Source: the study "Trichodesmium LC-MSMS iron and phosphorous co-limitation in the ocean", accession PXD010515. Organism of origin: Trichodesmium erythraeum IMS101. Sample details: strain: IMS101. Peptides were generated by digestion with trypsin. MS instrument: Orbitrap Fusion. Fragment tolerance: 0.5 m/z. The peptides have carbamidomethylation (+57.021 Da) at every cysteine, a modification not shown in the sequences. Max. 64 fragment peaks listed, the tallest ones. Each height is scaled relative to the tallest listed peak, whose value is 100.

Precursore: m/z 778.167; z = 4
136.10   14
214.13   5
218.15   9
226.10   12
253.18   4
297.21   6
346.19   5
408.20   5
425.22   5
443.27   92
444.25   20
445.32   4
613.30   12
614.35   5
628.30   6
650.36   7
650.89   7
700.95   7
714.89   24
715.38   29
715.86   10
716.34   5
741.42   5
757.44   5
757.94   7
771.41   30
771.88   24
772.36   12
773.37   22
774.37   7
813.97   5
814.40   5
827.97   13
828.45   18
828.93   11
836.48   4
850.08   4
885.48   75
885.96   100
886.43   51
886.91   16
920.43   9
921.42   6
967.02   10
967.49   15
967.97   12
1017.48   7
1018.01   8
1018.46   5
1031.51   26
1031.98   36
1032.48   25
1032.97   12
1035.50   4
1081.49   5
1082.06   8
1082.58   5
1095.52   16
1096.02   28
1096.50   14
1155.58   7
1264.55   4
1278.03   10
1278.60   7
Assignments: y(2) +AK 218.15, y(3) +Q 346.19, y(4) +P 443.27, y(6) +GI 613.30, y(7) +C 773.37, y(8) +F 920.43, b(11)(2+) 650.36, b(12)(2+) +E 715.38, b(13)(2+) +L 771.41, b(14)(2+) +I 828.45, b(15)(2+) +D 885.96, b(16)(2+) +Y 967.49, b(17)(2+) +E 1031.98, b(18)(2+) +Q 1096.02, b(21)(2+) +FCG 1278.03, y(4)-H2O 425.22, y(17)-H2O(2+) 1018.01, b(2)-NH3 253.18, Y immonium 136.10, y(4) isotope 444.25, y(6) isotope 614.35, y(7) isotope 774.37, y(8) isotope 921.42
Best hit: LRPNPIRPIIEELIDYEQFCGIPQAK - 99%
Modifications: only the fixed ones
Calculated mass: 3108.6430 Da
Matched intensity: 50%
Species: Trichodesmium erythraeum
Neutral mass: 3108.639 Da